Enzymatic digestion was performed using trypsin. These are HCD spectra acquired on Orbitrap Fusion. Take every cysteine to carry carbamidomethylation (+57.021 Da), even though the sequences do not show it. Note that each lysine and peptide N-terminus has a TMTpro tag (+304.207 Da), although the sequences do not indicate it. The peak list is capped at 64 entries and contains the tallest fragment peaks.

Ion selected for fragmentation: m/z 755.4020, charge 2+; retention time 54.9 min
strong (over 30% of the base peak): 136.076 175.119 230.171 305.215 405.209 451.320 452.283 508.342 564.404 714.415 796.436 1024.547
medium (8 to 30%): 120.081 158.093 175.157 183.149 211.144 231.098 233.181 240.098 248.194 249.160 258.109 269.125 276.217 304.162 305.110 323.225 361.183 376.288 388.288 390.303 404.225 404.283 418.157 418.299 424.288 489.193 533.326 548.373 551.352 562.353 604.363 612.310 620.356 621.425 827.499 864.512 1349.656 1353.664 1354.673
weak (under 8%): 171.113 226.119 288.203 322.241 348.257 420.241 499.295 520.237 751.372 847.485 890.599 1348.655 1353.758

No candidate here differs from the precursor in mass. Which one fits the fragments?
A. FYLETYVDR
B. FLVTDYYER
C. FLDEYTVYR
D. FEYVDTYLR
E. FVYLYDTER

E: FVYLYDTER.

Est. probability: 0.99
Peak assignments: imm. F at 120.081, imm. Y at 136.076, y1-NH3 at 158.093, y1 at 175.119, y2 at 304.162, whole tag at 305.215, y3 at 405.209, a1 at 424.288, b1 at 452.283, y4 at 520.237, b2 at 551.352, b3 at 714.415, b4 at 827.499